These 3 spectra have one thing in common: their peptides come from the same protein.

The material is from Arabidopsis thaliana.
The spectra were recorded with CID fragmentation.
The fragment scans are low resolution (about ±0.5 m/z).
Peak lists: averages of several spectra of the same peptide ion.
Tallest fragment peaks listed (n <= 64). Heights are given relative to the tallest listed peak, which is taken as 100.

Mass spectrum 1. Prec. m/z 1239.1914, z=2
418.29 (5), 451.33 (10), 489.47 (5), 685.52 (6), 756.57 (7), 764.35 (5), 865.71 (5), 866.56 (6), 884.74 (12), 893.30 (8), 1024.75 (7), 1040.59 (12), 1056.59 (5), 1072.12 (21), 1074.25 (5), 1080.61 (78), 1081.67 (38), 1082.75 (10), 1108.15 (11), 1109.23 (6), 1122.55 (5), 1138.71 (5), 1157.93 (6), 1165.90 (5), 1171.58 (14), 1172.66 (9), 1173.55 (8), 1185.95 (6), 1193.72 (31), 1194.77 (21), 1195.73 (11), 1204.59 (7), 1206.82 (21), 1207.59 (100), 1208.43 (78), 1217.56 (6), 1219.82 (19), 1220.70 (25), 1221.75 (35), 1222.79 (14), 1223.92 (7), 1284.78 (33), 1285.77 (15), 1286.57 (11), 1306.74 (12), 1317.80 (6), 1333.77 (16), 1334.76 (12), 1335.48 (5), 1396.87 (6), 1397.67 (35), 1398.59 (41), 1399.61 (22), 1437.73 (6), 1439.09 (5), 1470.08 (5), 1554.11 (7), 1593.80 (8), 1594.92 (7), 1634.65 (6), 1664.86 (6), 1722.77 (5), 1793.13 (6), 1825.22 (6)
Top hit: [iTRAQ8plex]-LAM[Oxidation]QEFMILPVGAASFK[iTRAQ8plex]
Posterior probability: 0.99
Marked peaks: y1 at 451.33 | y3 at 685.52 | y4 at 756.57 | y6 at 884.74 | y8 at 1080.61 | y9 at 1193.72 | y10 at 1306.74 | y11 at 1437.73 | b1 at 418.29 | b2 at 489.47 | b4 at 764.35 | b5 at 893.30 | b6 at 1040.59 | b7 at 1171.58 | b8 at 1284.78 | b9 at 1397.67 | b11 at 1593.80 | b14 at 1793.13 | y6-H2O at 866.56 | y8 13C at 1081.67 | b7 13C at 1172.66 | y9 13C at 1194.77 | b8 13C at 1285.77 | b11 13C at 1594.92

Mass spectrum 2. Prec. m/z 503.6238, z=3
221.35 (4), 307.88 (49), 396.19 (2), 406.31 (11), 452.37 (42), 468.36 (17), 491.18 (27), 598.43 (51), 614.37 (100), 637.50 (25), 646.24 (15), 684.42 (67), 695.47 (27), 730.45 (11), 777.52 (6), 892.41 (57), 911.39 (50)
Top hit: [iTRAQ8plex]-TYDLNFK[iTRAQ8plex]
Posterior probability: 0.95
Marked peaks: y2 at 598.43 | b1 at 406.31 | b3 at 684.42 | b5 at 911.39 | y3-NH3 at 695.47

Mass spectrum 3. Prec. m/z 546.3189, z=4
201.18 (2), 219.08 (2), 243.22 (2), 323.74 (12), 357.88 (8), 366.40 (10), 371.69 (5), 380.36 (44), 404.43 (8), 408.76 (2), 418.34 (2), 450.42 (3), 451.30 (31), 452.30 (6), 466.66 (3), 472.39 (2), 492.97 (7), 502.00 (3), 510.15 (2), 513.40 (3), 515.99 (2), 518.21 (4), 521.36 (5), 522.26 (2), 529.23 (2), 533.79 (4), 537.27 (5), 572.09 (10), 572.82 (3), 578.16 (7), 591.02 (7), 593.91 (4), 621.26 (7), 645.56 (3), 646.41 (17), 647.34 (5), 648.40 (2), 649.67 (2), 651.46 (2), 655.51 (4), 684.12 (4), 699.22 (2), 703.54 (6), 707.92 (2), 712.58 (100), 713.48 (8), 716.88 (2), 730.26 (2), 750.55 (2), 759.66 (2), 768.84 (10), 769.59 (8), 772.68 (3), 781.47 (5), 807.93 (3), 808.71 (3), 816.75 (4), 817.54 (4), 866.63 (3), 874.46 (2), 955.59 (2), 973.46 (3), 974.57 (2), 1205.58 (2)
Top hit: [iTRAQ8plex]-VNQIGSVTESIEAVK[iTRAQ8plex]
Posterior probability: 0.99
Marked peaks: y1 at 451.30 | y8^2+ at 591.02 | y10^2+ at 684.12 | y11^2+ at 712.58 | y12^2+ at 768.84 | b1 at 404.43 | b2 at 518.21 | b3 at 646.41 | b3^2+ at 323.74 | b4 at 759.66 | b4^2+ at 380.36 | b7^2+ at 502.00 | b12^2+ at 781.47 | b14^2+ at 866.63 | y1 13C at 452.30 | b3 13C at 647.34

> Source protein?
Bifunctional enolase 2/transcriptional activator (ENO2, P25696).

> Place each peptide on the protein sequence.
LAMQEFMILPVGAASFK (168-184), TYDLNFK (262-268), VNQIGSVTESIEAVK (353-367).

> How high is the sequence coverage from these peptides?
Covered residues: 39/444 (9%).